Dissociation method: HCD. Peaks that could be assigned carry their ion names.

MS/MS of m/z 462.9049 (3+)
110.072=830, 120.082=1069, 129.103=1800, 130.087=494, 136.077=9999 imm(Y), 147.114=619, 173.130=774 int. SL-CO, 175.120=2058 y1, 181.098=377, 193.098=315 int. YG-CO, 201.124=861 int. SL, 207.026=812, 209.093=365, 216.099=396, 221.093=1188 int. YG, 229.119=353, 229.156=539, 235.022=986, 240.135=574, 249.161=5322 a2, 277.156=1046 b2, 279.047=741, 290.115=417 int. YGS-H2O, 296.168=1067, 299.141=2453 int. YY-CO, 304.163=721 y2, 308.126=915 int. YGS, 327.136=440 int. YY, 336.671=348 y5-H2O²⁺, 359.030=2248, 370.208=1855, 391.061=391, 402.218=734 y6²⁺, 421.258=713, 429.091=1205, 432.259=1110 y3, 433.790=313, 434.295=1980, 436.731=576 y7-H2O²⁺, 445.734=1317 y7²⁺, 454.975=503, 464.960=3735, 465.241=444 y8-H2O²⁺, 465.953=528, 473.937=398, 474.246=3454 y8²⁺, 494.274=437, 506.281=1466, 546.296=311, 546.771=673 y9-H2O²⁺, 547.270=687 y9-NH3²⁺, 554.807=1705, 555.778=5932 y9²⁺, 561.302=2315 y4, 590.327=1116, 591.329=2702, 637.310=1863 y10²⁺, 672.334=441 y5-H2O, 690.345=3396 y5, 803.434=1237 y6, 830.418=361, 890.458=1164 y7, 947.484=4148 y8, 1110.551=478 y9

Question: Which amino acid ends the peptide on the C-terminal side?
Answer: R, arginine.

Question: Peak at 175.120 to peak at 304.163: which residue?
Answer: The separation is 129.043, consistent with glutamate (E) at residue mass 129.043.

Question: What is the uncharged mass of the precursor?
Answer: From (m/z − 1.00728) × 3 we get 1385.693 Da.

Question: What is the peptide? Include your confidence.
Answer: IYYGSLEEKER
Estimated confidence: secure

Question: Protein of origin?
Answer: U4/U6 small nuclear ribonucleoprotein Prp4 (PRPF4, O43172), residues 30 to 40.

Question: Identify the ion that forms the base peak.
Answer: m/z 136.077: imm(Y), the immonium ion of tyrosine.

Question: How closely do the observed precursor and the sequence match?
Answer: Error in ppm: +7.3 (calculated m/z 462.9015).